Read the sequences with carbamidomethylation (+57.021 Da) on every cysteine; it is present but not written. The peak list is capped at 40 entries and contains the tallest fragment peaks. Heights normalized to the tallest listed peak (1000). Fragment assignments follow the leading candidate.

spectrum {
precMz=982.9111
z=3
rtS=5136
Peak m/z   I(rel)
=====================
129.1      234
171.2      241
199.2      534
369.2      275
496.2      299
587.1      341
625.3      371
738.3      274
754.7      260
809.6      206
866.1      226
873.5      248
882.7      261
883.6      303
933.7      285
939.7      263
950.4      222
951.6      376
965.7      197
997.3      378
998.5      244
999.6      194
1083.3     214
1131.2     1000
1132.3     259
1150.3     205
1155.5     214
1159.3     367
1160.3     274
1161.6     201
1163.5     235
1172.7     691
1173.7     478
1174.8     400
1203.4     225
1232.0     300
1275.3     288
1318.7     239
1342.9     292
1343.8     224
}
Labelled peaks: y10 at 1172.7, y10++ at 587.1, y12 at 1342.9, y17++ at 939.7, y18++ at 997.3, y22++ at 1159.3, y26++ at 1318.7, b2 at 199.2, y10-NH3 at 1155.5, y22-H2O++ at 1150.3, a2 at 171.2, y10 13C at 1173.7, y12 13C at 1343.8
Peptide candidates:
1) VVLSSGSGPGLDLPLVLGLPLQLKLSMSR, high, 90%
Formula: C133H232N34O38S
Theoretical neutral mass: 2945.6988 Da
Bonds covered: 7 of 28
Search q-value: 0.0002
Protein's organism: Homo sapiens
Precursor neutral mass: 2945.711 Da
Stretches of unproven order: S4-S7, G8-L11, L13-L17, G18-L19, P20-R29

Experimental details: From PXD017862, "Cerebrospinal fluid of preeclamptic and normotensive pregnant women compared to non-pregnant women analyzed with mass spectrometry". Derived from Homo sapiens. Conditions of this sample: material: cerebrospinal fluid. The proteins were cleaved with trypsin. Measurements were performed with Orbitrap Fusion Lumos as the instrument. Expect fragment mass errors of up to 0.5 m/z.